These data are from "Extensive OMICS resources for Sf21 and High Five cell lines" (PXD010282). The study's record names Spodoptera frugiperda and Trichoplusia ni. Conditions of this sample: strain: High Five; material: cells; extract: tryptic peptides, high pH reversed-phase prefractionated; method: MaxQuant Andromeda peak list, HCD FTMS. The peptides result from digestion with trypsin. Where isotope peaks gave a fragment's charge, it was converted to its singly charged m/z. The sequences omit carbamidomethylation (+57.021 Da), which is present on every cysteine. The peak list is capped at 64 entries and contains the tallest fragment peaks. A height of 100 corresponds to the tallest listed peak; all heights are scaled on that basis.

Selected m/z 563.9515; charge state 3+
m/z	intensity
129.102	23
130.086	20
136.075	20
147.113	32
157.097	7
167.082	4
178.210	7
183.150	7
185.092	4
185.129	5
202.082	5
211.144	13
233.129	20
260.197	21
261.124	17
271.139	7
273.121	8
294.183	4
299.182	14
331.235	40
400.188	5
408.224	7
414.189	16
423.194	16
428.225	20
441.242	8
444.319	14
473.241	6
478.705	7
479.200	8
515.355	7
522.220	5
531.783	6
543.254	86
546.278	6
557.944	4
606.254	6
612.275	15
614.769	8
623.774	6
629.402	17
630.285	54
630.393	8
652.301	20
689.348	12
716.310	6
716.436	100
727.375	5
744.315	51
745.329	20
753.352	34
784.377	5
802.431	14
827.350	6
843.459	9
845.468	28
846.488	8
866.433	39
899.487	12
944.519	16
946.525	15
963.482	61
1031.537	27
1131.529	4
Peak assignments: y1 = 147.113, y2 = 260.197, y3 = 331.235, y4 = 444.319, y5 = 515.355, y6 = 629.402, y7 = 716.436, y8 = 845.468, y9 = 946.525, b3 = 299.182, b4 = 428.225, b5 = 543.254, b6 = 630.285, b8^2+ = 423.194, b12^2+ = 623.774, y1-H2O = 129.102, y1-NH3 = 130.086, b6-H2O = 612.275, b8-H2O^2+ = 414.189, b9-H2O^2+ = 478.705, b9-NH3^2+ = 479.200, b10-H2O^2+ = 522.220, b12-H2O^2+ = 614.769, precursor-H2O^3+ = 557.944, AI internal = 185.129, SN internal = 202.082, SNA internal = 273.121
Best candidate: RAAEDSNTESNAIALK (secure, 99%)
Modifications: none | Elemental formula: C68H116N22O28 | Error: -0.2 ppm | Share of listed intensity explained: 54% | Cleavages seen: 13 of 15 | Species: Trichoplusia ni